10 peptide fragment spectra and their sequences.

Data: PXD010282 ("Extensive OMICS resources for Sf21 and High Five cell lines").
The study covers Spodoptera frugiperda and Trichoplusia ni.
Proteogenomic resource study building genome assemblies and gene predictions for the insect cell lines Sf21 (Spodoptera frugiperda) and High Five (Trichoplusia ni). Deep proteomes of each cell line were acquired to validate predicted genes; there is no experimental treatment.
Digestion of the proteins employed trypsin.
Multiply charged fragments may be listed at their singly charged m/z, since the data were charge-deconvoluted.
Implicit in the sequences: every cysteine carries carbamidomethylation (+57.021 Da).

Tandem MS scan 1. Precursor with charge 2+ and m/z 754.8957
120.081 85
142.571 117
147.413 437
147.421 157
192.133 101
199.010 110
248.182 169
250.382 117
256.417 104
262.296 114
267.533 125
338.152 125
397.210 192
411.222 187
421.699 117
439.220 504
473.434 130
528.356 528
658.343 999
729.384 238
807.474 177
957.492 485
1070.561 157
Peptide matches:
- (-17.03)-QDVLLDLAPALDDK - probable
Calculated monoisotopic mass: 1507.7770 Da
Error: -0.1 ppm
Explained intensity: 48%
Assigned peaks: 397.21 [int DLAP], 411.22 [a4], 439.22 [b4], 658.34 [y6], 729.38 [y7], 957.49 [y9]

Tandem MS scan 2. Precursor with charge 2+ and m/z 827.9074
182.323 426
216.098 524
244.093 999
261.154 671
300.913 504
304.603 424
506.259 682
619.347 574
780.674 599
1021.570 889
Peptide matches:
- NEGEGFGFVVISSANK - probable
Calculated monoisotopic mass: 1653.7999 Da
Error: +0.2 ppm
Explained intensity: 69%
Assigned peaks: 216.10 [a2], 244.09 [b2], 261.15 [y2], 506.26 [y5], 619.35 [y6], 1021.57 [y10]

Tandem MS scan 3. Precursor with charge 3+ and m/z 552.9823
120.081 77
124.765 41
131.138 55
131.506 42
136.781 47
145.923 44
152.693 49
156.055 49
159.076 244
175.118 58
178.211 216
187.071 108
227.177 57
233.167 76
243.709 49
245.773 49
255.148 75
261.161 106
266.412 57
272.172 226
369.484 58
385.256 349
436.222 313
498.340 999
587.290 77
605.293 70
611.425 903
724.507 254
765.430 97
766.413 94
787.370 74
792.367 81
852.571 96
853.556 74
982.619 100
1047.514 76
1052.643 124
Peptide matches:
- DAGTFLAEQLLLLPR - secure
Calculated monoisotopic mass: 1655.9247 Da
Error: +0.2 ppm
Explained intensity: 71%
Assigned peaks: 120.08 [imm F], 159.08 [a2], 175.12 [y1], 187.07 [b2], 227.18 [int LL], 233.17 [int FL-CO], 255.15 [y2-NH3], 261.16 [int FL], 272.17 [y2], 385.26 [y3], 498.34 [y4], 587.29 [b6-H2O], 605.29 [b6], 611.43 [y5], 724.51 [y6], 787.37 [b8-H2O], 852.57 [y7], 1052.64 [y9]

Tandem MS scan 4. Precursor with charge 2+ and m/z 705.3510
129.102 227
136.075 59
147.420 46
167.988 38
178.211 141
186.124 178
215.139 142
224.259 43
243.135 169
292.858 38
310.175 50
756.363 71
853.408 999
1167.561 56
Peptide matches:
- LEEGKPPADYYK - probable
Calculated monoisotopic mass: 1408.6874 Da
Error: +0.0 ppm
Explained intensity: 86%
Assigned peaks: 129.10 [y1-H2O], 136.08 [imm Y], 186.12 [int GK], 215.14 [a2], 243.14 [b2], 310.18 [y2], 756.36 [y6], 853.41 [y7], 1167.56 [y10]

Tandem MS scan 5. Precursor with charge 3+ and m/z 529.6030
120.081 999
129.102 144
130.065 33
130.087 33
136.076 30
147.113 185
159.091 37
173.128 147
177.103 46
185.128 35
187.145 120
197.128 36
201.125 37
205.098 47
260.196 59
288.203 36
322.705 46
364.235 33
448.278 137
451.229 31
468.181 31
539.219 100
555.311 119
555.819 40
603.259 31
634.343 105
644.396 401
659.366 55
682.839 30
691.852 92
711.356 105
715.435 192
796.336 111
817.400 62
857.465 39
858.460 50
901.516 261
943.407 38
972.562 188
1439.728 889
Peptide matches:
- FGDGTHAWAPVSTLK - secure
Calculated monoisotopic mass: 1585.7889 Da
Error: -1.1 ppm
Explained intensity: 80%
Assigned peaks: 120.08 [imm F], 129.10 [y1-H2O], 130.09 [y1-NH3], 147.11 [y1], 159.09 [imm W], 177.10 [a2], 197.13 [int PV], 205.10 [b2], 260.20 [y2], 322.71 [y6++], 448.28 [y4], 555.31 [y10++], 634.34 [y12++], 644.40 [y6], 691.85 [y13++], 711.36 [y14-H2O++], 715.44 [y7], 901.52 [y8], 943.41 [b9], 972.56 [y9], 1439.73 [y14]

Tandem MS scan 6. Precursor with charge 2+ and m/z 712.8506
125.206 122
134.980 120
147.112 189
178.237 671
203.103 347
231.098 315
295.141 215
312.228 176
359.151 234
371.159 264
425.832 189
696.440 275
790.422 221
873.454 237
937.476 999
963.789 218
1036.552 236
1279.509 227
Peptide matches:
- TEGTVM(+15.99)DTTNVIK - probable
Calculated monoisotopic mass: 1423.6865 Da
Error: +0.1 ppm
Explained intensity: 49%
Assigned peaks: 147.11 [y1], 203.10 [a2], 231.10 [b2], 371.16 [b4-H2O], 790.42 [y7], 937.48 [y8], 1036.55 [y9]

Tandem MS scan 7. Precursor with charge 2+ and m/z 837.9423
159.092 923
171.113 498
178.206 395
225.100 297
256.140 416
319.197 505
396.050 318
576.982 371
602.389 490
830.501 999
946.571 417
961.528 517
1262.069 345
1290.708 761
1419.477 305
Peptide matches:
- TPWTDLMLDGLITAK - probable
Calculated monoisotopic mass: 1673.8698 Da
Error: +0.1 ppm
Explained intensity: 62%
Assigned peaks: 159.09 [imm W], 171.11 [a2], 319.20 [y3], 602.39 [y6], 830.50 [y8], 961.53 [y9], 1290.71 [y12]

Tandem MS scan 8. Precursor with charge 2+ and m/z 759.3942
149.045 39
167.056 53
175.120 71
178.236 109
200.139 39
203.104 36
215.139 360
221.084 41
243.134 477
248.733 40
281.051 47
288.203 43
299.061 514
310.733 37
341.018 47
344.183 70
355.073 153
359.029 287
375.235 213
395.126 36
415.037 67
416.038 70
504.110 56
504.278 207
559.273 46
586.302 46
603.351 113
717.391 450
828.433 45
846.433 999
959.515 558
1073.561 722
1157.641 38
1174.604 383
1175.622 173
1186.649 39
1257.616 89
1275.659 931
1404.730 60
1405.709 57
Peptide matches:
- IETTNLENVESIR - secure
Calculated monoisotopic mass: 1516.7733 Da
Error: +0.4 ppm
Explained intensity: 73%
Assigned peaks: 175.12 [y1], 203.10 [int TT], 215.14 [a2], 243.13 [b2], 288.20 [y2], 344.18 [b3], 375.24 [y3], 504.28 [y4], 559.27 [b5], 603.35 [y5], 717.39 [y6], 828.43 [y7-H2O], 846.43 [y7], 959.52 [y8], 1073.56 [y9], 1174.60 [y10], 1275.66 [y11]

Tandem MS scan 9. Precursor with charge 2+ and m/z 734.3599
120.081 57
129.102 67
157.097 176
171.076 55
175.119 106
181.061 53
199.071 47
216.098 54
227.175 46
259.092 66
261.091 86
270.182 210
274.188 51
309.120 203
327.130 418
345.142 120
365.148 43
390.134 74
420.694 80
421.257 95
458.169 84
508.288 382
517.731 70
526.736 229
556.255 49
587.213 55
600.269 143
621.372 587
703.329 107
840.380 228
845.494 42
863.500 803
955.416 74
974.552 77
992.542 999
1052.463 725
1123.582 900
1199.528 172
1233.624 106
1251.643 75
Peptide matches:
- ESQMEEILSFVR - secure
Calculated monoisotopic mass: 1466.7075 Da
Error: -1.6 ppm
Explained intensity: 66%
Assigned peaks: 120.08 [imm F], 175.12 [y1], 199.07 [b2-H2O], 216.10 [int SQ], 227.18 [int IL], 259.09 [int EE], 261.09 [int ME], 274.19 [y2], 327.13 [b3-H2O], 345.14 [b3], 390.13 [int MEE], 421.26 [y3], 458.17 [b4-H2O], 508.29 [y4], 587.21 [b5-H2O], 621.37 [y5], 845.49 [y7-H2O], 863.50 [y7], 992.54 [y8], 1123.58 [y9], 1233.62 [y10-H2O], 1251.64 [y10]

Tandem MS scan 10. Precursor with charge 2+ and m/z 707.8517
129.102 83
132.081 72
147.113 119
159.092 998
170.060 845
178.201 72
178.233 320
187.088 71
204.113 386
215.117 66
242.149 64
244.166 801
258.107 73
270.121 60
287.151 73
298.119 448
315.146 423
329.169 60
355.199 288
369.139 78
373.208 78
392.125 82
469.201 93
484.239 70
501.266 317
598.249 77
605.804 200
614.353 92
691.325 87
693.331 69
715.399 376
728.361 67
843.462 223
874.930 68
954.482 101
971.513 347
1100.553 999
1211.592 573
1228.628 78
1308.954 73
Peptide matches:
- WQEQQTIQEPK - secure
Calculated monoisotopic mass: 1413.6888 Da
Error: +0.0 ppm
Explained intensity: 72%
Assigned peaks: 129.10 [y1-H2O], 147.11 [y1], 159.09 [imm W], 242.15 [int IQ], 244.17 [y2], 258.11 [int QE], 287.15 [a2], 298.12 [b2-NH3], 315.15 [b2], 355.20 [y3-H2O], 373.21 [y3], 484.24 [y4-NH3], 501.27 [y4], 605.80 [y10-H2O++], 614.35 [y5], 715.40 [y6], 843.46 [y7], 954.48 [y8-NH3], 971.51 [y8], 1100.55 [y9], 1211.59 [y10-NH3], 1228.63 [y10]